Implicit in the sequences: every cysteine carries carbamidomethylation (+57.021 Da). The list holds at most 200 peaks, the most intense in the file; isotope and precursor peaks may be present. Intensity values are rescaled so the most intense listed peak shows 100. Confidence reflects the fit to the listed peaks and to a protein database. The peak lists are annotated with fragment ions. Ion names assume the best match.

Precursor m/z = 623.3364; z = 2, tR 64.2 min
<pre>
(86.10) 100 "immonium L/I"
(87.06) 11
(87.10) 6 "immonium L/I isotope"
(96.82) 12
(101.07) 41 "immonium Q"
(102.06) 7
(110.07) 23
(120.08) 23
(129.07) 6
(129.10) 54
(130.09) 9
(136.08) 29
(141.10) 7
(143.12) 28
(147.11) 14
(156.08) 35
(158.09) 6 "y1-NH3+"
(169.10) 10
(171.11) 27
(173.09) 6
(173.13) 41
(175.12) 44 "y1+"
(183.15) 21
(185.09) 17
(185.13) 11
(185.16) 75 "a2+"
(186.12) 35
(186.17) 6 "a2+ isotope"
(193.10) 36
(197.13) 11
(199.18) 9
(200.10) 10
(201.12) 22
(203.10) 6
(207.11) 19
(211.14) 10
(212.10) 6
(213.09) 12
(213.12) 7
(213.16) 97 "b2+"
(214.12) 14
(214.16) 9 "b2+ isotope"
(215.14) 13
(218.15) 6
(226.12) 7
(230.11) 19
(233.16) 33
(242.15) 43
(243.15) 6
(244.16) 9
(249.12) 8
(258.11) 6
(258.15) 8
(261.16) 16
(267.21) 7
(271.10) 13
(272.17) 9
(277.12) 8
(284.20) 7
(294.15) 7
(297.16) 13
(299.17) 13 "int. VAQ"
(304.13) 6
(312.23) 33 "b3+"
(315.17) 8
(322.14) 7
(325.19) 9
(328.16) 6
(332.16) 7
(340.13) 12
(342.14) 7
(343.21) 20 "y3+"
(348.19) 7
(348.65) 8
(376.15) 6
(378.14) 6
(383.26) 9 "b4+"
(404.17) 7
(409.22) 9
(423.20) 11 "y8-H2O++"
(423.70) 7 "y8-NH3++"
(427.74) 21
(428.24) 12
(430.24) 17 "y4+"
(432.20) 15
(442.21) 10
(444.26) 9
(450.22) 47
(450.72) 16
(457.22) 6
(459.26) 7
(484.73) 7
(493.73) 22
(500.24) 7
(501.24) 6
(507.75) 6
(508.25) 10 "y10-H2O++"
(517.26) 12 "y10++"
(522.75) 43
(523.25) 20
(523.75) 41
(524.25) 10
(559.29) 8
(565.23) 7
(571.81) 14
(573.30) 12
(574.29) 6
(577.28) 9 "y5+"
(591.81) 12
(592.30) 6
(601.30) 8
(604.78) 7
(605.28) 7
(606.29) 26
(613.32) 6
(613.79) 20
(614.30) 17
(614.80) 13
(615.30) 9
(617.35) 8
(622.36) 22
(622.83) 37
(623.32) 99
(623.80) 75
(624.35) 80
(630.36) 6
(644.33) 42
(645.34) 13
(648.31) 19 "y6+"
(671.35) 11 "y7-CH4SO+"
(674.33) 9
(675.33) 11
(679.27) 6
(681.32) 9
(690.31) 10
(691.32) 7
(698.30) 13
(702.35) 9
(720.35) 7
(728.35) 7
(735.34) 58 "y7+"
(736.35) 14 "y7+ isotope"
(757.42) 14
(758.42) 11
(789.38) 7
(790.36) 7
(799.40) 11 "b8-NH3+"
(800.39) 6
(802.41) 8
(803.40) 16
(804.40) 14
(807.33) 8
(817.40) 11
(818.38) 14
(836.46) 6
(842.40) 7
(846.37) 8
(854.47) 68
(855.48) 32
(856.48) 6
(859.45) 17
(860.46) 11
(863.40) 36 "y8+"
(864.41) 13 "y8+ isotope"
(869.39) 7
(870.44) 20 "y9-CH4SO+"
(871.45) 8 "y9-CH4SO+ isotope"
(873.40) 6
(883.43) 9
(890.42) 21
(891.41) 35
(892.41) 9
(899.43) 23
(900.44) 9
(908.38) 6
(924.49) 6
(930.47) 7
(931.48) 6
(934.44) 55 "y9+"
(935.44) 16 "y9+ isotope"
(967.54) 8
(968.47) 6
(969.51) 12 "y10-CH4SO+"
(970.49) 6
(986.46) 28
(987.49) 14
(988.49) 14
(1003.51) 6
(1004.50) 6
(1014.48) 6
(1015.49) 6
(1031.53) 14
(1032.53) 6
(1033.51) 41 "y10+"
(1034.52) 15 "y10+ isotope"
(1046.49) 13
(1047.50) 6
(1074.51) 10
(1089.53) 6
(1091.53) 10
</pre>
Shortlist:
* LVVAQSAM(+15.99)SPAR (0.99)
Elemental formula: C52H92N16O17S | Intensity explained: 26% | Cleavages seen: 9 of 11 | Precursor neutral mass: 1244.658 Da | Residues whose order the peaks leave open: L1-V2, P10-A11
Another precursor seems to contribute: FISPQDNQAAR, 2+, precursor 623.81. Ions: 261.16 is b2+ | 348.19 is b3+ | 559.29 is y5+ | 573.30 is b5+ | 899.43 is y8+ | 986.46 is y9+

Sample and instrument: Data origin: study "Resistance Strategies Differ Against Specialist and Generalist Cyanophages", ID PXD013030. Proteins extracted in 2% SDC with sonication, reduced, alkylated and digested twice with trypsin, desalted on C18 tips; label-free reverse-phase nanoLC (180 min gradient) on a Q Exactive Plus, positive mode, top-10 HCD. Experimental condition: organism: Synechococcus; treatment: cyanophage infection. Cleavage enzyme: trypsin. Fragmented using HCD.